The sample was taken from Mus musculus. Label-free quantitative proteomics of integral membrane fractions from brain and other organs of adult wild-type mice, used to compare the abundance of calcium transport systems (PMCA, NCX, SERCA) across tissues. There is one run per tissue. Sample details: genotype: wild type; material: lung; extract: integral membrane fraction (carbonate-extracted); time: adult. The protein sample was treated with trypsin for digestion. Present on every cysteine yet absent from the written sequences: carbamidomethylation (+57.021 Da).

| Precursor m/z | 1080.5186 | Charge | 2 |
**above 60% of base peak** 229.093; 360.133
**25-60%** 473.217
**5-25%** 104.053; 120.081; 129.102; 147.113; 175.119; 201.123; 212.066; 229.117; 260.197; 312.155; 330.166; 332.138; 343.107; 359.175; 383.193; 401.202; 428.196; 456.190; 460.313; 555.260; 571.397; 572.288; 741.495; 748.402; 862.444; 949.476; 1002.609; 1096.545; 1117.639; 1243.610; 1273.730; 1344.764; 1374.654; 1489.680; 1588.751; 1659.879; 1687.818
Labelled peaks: 147.113 is y1 +K; 260.197 is y2 +L; 460.313 is y4 +SL; 748.402 is y6 +CQ; 862.444 is y7 +N; 949.476 is y8 +S; 1096.545 is y9 +F; 1243.610 is y10 +F; 1374.654 is y11 +M; 1489.680 is y12 +D; 1588.751 is y13 +V; 1687.818 is y14 +V; 229.093 is b2 +NN; 360.133 is b3 +M; 473.217 is b4 +I; 572.288 is b5 +V; 129.102 is y1-H2O; 212.066 is b2-NH3; 343.107 is b3-NH3; 456.190 is b4-NH3; 555.260 is b5-NH3; 332.138 is a3; 201.123 is internal-SL; 359.175 is internal-NMI; 104.053 is Imm-M; 120.081 is Imm-F
Best match: NNMIVVDMFFSNCQSLLK (confidence 99%)
Calculated monoisotopic mass: 2159.0214 Da
Bonds covered: 14 of 17
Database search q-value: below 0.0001
Protein: UDP-glucuronosyltransferase 1A6 (Ugt1a6, Q64435)
Location: 114-131
Observed mass: 2159.023 Da
Probable second peptide in the scan: DLTAVSNNAGVDNFGLGLLLR/2 at m/z 1080.08, with 175.119 is y1; 229.117 is b2; 330.166 is b3; 401.202 is b4; 741.495 is y7; 1002.609 is y9; 1117.639 is y10; 1273.730 is y12; 1344.764 is y13; 1659.879 is y16